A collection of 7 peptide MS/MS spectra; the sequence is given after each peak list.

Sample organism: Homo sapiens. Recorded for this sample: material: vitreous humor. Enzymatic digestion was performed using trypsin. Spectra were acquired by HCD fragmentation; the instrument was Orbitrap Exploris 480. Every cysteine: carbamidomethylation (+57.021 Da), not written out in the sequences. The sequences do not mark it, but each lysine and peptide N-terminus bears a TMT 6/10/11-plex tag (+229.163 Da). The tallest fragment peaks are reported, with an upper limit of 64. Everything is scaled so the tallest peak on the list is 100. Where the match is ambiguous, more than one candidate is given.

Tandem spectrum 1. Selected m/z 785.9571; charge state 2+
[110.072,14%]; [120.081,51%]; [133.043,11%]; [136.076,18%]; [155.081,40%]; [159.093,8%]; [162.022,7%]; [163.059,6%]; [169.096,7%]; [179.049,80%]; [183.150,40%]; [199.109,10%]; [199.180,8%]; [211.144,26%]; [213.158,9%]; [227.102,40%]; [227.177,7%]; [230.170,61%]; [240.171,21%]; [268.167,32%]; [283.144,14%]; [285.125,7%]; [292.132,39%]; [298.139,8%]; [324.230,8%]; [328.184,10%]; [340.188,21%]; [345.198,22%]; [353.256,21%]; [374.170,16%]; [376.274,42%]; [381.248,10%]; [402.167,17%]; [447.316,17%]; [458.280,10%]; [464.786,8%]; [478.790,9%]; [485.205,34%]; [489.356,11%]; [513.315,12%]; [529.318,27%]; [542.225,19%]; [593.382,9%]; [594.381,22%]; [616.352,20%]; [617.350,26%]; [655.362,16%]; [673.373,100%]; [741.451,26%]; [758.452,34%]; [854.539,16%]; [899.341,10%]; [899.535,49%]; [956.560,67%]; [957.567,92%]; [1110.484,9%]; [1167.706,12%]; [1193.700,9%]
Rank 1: DIASGLIGPLIIC, 95%
Mods: only the fixed ones | Formula: C68[13C]4H124N15[15N]O20S | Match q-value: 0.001 | Specificity: one end was not made by the enzyme
Fragment annotation: 133.043 imm C(cam); 179.049 y1; 230.170 cleaved tag; 268.167 internal IGP; 292.132 y2; 324.230 internal PLI; 345.198 b1; 381.248 internal LIGP; 458.280 b2; 529.318 b3; 616.352 b4; 655.362 b5-H2O; 673.373 b5; 899.535 b7; 956.560 b8

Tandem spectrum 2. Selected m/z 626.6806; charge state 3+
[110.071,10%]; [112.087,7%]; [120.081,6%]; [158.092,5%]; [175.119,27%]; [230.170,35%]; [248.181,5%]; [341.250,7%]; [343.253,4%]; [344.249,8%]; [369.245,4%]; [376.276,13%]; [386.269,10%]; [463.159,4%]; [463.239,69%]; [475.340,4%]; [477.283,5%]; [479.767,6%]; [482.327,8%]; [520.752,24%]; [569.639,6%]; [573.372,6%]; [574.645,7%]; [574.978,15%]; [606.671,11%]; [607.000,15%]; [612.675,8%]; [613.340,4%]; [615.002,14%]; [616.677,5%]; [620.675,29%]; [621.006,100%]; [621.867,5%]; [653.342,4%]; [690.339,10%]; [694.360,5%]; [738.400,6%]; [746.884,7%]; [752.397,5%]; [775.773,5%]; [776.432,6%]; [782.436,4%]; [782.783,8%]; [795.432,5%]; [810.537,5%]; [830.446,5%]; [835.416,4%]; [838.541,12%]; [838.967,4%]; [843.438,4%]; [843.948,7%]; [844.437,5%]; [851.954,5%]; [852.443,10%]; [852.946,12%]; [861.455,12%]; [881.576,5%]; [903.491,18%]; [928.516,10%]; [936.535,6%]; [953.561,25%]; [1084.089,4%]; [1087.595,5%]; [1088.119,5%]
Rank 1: RIPIEDGSGEVVLSR + a sodium ion in place of a proton (+21.982 Da) (site open), 90%
Species: Homo sapiens
Fragment annotation: 112.087 imm R-NH3; 158.092 y1-NH3; 175.119 y1; 230.170 cleaved tag; 386.269 b1; 463.239 y9^2; 477.283 b6^2; 482.327 b2-NH3; 520.752 y10^2; 573.372 y5; 620.675 p-H2O^3; 621.006 p-NH3^3; 690.339 y13^2; 694.360 b11-NH3^2; 746.884 y14^2; 752.397 b12^2; 810.537 a5; 838.541 b5; 843.948 b14-NH3^2; 936.535 b6-NH3; 953.561 b6

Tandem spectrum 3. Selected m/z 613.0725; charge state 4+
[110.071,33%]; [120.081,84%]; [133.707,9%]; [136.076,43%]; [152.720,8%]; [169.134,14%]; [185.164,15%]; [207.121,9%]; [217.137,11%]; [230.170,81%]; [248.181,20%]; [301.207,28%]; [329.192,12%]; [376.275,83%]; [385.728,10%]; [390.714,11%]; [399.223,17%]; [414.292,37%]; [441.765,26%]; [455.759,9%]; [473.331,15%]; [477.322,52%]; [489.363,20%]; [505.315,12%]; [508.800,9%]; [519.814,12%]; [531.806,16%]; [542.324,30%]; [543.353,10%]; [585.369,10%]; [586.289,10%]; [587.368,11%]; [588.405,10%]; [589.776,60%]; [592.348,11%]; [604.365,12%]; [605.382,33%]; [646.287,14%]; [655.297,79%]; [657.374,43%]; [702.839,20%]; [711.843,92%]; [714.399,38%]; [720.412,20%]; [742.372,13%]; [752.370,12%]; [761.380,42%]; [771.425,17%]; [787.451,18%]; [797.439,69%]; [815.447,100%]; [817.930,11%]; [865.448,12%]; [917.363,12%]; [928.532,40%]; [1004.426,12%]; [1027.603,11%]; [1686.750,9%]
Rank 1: AIQDGTIVLMGTYDDGATK plus a sodium ion in place of a proton (+21.982 Da), site not determined, 90%
Species: Homo sapiens
Fragment annotation: 136.076 imm Y; 230.170 cleaved tag; 301.207 b1; 376.275 y1; 414.292 b2; 477.322 y2; 587.368 y4-H2O; 589.776 y9^2; 605.382 y4; 646.287 y10-H2O^2; 655.297 y10^2; 657.374 b4; 702.839 y11-H2O^2; 711.843 y11^2; 714.399 b5; 720.412 y5; 752.370 y12-H2O^2; 761.380 y12^2; 787.451 a6; 797.439 b6-H2O; 815.447 b6; 817.930 y13^2; 928.532 b7; 1027.603 b8

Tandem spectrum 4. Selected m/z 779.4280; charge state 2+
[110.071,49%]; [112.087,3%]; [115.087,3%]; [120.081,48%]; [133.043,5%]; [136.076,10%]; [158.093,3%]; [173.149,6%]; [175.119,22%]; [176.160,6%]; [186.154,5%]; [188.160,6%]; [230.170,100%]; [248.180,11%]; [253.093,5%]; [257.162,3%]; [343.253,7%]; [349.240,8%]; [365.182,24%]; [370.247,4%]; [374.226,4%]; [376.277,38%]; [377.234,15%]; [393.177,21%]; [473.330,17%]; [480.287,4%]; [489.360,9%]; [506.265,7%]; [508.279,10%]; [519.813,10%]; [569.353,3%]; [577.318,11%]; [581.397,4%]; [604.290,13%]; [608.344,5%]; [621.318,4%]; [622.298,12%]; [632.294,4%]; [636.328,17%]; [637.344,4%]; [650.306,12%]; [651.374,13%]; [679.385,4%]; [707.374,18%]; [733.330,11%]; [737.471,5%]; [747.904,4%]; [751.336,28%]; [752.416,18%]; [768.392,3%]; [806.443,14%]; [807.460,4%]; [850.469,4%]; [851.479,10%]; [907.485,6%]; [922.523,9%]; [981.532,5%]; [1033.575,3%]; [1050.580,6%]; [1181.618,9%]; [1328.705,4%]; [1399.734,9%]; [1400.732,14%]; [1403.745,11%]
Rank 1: FMQAVTGW[+31.9898]K, 90%
Mods: dioxidation on W8 | Formula: C66[13C]8H114N14[15N]2O18S | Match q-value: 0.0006 | Species: Homo sapiens
Fragment annotation: 120.081 imm F; 230.170 cleaved tag; 349.240 a1; 376.277 y1; 377.234 b1; 480.287 a2; 508.279 b2; 577.318 y2-NH3; 608.344 a3; 636.328 b3; 651.374 y3; 707.374 b4; 752.416 y4; 806.443 b5; 851.479 y5; 907.485 b6; 922.523 y6; 1050.580 y7; 1181.618 y8

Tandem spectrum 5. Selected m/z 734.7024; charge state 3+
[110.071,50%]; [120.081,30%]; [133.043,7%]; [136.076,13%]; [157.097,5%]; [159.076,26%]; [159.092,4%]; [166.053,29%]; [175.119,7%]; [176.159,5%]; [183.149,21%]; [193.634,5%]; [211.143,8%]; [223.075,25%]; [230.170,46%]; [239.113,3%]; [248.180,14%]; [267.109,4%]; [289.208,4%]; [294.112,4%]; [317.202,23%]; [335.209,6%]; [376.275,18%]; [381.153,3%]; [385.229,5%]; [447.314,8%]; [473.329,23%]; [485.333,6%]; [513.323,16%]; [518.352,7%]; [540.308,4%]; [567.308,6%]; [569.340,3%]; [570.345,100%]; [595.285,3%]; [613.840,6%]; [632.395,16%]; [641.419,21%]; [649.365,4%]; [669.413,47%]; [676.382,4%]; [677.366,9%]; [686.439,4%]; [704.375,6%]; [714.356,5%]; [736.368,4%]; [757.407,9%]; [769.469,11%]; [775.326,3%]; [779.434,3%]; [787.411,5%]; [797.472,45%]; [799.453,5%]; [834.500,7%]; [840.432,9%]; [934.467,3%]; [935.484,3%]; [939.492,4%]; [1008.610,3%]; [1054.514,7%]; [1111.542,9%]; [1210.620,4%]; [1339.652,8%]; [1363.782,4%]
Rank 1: SPVGVQPILNEHTFCAGM[+15.9949], 99%
Mods: oxidation on M18 | Formula: C93[13C]4H153N24[15N]O29S2 | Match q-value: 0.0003 | Species: Homo sapiens | Specificity: one end was not made by the enzyme
Fragment annotation: 110.071 imm H; 120.081 imm F; 133.043 imm C(cam); 157.097 internal VG; 159.076 y2-CH4SO; 166.053 y1; 183.149 internal PI-CO; 211.143 internal PI; 223.075 y2; 230.170 cleaved tag; 239.113 internal HT; 267.109 internal EH; 289.208 a1; 294.112 y3; 317.202 b1; 381.153 internal NEH; 485.333 a3; 513.323 b3; 570.345 b4; 641.419 a5; 669.413 b5; 704.375 internal PILNEH; 797.472 b6; 1363.782 b11

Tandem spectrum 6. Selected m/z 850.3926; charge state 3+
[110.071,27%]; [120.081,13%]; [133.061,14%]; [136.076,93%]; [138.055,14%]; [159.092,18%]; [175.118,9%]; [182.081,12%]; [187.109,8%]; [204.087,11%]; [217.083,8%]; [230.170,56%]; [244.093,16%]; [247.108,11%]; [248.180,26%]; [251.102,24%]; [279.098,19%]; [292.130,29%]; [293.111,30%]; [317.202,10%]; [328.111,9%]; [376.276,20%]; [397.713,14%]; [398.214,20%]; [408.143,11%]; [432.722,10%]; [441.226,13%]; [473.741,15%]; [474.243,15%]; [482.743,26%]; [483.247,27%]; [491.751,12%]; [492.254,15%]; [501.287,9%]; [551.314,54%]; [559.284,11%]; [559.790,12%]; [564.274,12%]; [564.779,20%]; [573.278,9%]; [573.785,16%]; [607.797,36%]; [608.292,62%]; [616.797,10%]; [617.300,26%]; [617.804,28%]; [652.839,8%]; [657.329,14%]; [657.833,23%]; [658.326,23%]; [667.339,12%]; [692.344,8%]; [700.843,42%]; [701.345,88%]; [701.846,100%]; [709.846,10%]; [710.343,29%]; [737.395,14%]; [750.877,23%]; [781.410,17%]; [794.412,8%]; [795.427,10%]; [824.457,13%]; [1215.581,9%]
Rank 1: SPHWGSTYSVSVVETDYDQY, 99%
Mods: only the fixed ones | Formula: C112[13C]4H162N25[15N]O39 | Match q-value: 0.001 | Species: Homo sapiens | Specificity: one end was not made by the enzyme
Fragment annotation: 110.071 imm H; 136.076 imm Y; 159.092 imm W; 182.081 y1; 230.170 cleaved tag; 292.130 y2-H2O; 293.111 y2-NH3; 317.202 b1; 397.713 b5^2; 408.143 y3-NH3; 441.226 b6^2; 482.743 b7-H2O^2; 483.247 b7-H2O^2 iso1; 491.751 b7^2; 551.314 b3; 564.274 b8-H2O^2; 573.278 b8^2; 607.797 b9-H2O^2; 616.797 b9^2; 657.329 b10-H2O^2; 657.833 b10-H2O^2 iso1; 700.843 b11-H2O^2; 709.846 b11^2; 737.395 b4; 794.412 b5

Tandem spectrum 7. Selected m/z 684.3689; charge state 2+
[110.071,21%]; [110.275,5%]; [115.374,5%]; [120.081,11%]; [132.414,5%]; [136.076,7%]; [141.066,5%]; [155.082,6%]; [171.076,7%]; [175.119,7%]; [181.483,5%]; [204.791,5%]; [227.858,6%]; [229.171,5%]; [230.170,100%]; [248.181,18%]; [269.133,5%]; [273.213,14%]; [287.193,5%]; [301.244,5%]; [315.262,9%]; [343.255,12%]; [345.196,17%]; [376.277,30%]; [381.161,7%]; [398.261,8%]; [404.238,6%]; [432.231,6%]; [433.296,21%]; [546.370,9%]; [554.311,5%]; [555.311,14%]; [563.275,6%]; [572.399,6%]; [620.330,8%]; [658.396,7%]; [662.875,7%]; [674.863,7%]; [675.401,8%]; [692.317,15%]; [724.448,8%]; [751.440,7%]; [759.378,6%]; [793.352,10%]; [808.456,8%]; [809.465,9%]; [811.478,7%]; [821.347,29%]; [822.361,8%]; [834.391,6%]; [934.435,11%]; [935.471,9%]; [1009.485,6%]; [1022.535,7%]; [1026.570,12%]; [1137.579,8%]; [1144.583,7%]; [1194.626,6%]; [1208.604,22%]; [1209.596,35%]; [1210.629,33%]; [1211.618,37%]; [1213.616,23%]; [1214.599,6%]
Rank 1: DSMEELGK as its M+1 isotope, 99%
Mods: only the fixed ones | Formula: C52[13C]8H101N11[15N]2O20S | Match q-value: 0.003 | Species: Homo sapiens
Fragment annotation: 230.170 cleaved tag; 345.196 b1; 376.277 y1; 404.238 a2; 432.231 b2; 433.296 y2; 563.275 b3; 658.396 y4-NH3; 674.863 p-H2O^2; 692.317 b4; 793.352 a5; 821.347 b5; 934.435 b6; 1022.535 y7